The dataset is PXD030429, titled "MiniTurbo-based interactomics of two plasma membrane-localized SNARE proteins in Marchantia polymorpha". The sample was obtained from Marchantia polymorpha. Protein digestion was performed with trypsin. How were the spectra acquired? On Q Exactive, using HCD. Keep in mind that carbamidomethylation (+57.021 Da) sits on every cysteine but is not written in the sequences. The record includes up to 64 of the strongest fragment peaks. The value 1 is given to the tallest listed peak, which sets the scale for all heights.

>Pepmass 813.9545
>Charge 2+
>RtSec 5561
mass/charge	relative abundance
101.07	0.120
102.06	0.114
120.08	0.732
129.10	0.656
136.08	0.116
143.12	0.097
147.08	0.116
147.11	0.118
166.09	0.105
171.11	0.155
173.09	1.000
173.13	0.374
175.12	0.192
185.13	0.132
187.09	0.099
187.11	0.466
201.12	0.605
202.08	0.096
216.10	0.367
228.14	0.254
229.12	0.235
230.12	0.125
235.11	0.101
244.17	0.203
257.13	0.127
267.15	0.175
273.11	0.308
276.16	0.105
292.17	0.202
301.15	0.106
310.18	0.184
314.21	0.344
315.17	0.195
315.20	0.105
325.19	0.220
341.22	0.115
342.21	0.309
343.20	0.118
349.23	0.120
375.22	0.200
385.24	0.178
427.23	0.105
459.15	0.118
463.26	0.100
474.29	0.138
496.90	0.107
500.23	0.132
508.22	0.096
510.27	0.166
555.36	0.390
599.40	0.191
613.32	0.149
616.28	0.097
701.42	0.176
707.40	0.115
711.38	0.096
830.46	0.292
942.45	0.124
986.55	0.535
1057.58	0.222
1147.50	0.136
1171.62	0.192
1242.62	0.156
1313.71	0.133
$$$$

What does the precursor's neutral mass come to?
1625.894 Da, found by subtracting 1.00728 from the m/z and multiplying the difference by 2.

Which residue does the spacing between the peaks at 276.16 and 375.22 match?
Measured gap 99.06 versus residue mass 99.07: a match to valine (V).

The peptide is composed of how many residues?
Its length is 17 residues.

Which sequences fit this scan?
* SLIAANAGVEGAVVVEK (confident, 99%)

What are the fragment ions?
147.11  y1
276.16  y2
375.22  y3
474.29  y4
701.42  y7
830.46  y8
986.55  y10
1057.58  y11
1171.62  y12
1313.71  y14
201.12  b2
314.21  b3
385.24  b4
129.10  y1-H2O
613.32  y13-NH3(2+)
173.13  a2
228.14  AGV internal
257.13  AAN internal
102.06  immonium E

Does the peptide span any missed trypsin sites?
Zero missed sites.

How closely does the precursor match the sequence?
Theoretical m/z = 813.9567, thus error = -2.7 ppm.

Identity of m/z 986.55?
The peak at m/z 986.55 is the ion y10, which here means the last 10 residues (GVEGAVVVEK), charge 1+.

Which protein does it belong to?
RuBisCO large subunit-binding protein subunit alpha, chloroplastic (AXG93_509s1240, A0A176WBB0), residues 517 to 533.